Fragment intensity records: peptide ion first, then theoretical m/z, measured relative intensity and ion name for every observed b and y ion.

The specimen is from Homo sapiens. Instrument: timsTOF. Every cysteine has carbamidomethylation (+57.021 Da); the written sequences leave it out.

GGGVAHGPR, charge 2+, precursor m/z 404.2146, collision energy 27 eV
329.1932 | 65 (y3+) / 466.2521 | 61 (y4+) / 479.2361 | 43 (b6+) / 536.2576 | 17 (b7+) / 537.2892 | 100 (y5+)
636.3576 | 9 (y6+) / 693.3791 | 18 (y7+)

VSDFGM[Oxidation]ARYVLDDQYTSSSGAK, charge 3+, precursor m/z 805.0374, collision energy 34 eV
522.2357 | 100 (y10++) / 628.3106 | 47 (b11++) / 807.3669 | 68 (b14++) / 888.8985 | 6 (b15++) / 928.4371 | 14 (y9+)
939.4224 | 30 (b16++) / 982.9384 | 42 (b17++) / 982.9545 | 29 (y18++) / 1043.4640 | 77 (y10+) / 1098.4811 | 57 (b20++)
1158.4910 | 64 (y11+)

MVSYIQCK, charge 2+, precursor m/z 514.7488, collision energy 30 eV
231.1162 | 41 (b2+) / 307.1435 | 26 (y2+) / 435.2020 | 59 (y3+) / 481.2115 | 47 (b4+) / 548.2861 | 32 (y4+)
711.3494 | 48 (y5+) / 722.3542 | 43 (b6+) / 798.3815 | 100 (y6+) / 897.4499 | 48 (y7+)

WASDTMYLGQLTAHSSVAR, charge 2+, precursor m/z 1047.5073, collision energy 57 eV
432.2565 | 34 (y4+) / 519.2885 | 38 (y5+) / 561.2303 | 43 (b5+) / 656.3475 | 25 (y6+) / 692.2708 | 35 (b6+)
727.3846 | 41 (y7+) / 828.4323 | 42 (y8+) / 855.3342 | 7 (b7+) / 941.5163 | 43 (y9+) / 968.4182 | 16 (b8+)
1069.5748 | 34 (y10+) / 1126.5963 | 7 (y11+) / 1153.4983 | 37 (b10+) / 1402.7438 | 31 (y13+) / 1533.7842 | 100 (y14+)

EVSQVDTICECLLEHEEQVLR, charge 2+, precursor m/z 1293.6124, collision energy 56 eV
444.2089 | 65 (b4+) / 543.2773 | 41 (b5+) / 773.4152 | 100 (y6+) / 872.4360 | 80 (b8+) / 910.4741 | 90 (y7+)
1039.5167 | 100 (y8+)

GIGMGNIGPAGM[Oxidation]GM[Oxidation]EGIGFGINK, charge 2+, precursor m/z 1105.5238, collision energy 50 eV
416.1962 | 60 (b5+) / 431.2613 | 38 (y4+) / 530.2391 | 34 (b6+) / 578.3297 | 57 (y5+) / 635.3511 | 51 (y6+)
643.3232 | 49 (b7+) / 700.3447 | 100 (b8+) / 748.4352 | 41 (y7+) / 797.3975 | 23 (b9+) / 805.4567 | 25 (y8+)
925.4560 | 19 (b11+) / 1129.5129 | 24 (b13+) / 1285.5916 | 33 (y12+) / 1342.6130 | 45 (y13+) / 1413.6501 | 27 (y14+)

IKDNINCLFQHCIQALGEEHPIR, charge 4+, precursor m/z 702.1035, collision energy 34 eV
357.2133 | 58 (b3+) / 385.2558 | 53 (y3+) / 522.3147 | 100 (y4+) / 651.3573 | 59 (y5+) / 772.3608 | 65 (b12++)
828.9029 | 17 (b13++) / 837.4213 | 30 (y7+) / 928.4507 | 32 (b15++) / 950.5054 | 38 (y8+) / 971.4979 | 8 (b8+)
1021.5425 | 28 (y9+) / 1078.0248 | 21 (b18++) / 1111.5333 | 17 (y18++) / 1118.5663 | 62 (b9+) / 1149.6011 | 17 (y10+)